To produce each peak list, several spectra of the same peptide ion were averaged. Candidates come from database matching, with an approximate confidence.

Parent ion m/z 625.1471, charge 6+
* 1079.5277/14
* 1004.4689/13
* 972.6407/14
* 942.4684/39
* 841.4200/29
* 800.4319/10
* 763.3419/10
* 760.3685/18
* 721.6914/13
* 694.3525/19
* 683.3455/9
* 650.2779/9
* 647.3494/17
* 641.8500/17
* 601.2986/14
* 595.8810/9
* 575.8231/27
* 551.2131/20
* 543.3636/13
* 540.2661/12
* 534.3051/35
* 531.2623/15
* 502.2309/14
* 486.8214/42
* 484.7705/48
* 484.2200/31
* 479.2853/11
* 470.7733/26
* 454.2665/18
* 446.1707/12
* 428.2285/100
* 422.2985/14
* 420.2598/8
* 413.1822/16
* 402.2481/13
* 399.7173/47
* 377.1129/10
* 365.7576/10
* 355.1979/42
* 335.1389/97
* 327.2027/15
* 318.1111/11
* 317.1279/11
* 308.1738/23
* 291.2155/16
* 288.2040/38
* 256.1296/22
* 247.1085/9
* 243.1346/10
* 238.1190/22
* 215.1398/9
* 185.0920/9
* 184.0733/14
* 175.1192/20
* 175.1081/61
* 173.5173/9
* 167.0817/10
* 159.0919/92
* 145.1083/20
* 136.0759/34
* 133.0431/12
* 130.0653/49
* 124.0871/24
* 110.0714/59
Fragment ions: {"175.12": "y1 +R", "288.20": "y2 +L", "694.35": "y5 +YNE", "942.47": "y7 +TF", "1079.53": "y8 +H", "540.27": "y8(2+)", "683.35": "y14(3+)", "721.69": "y15(3+) +D", "308.17": "b1 +[+144.1021]-Y", "647.35": "b4 +PIE", "534.31": "b8(2+)", "641.85": "b10(2+) +TN", "531.26": "y8-H2O(2+)", "575.82": "b9-H2O(2+)", "110.07": "immonium H", "136.08": "immonium Y", "159.09": "immonium W", "145.11": "whole tag"}
Candidates: {"[+144.1021]-YPIEHGIITNWDDMEK[+144.1021]IWHHTFYNELR": "good, 90%"}
Mods: an iTRAQ 4-plex tag on the N-terminus and an iTRAQ 4-plex tag on K16; Molecular formula: C168[13C]6H249N43[15N]2O46S; Monoisotopic mass: 3744.8391 Da; Intensity explained: 33%; Stretches of unproven order: P2-E4, H5-I8, T9-N10, W11-D12, M14-H19, T21-F22, Y23-E25

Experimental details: Species: Plasmodium falciparum. Peptide fragmentation: HCD.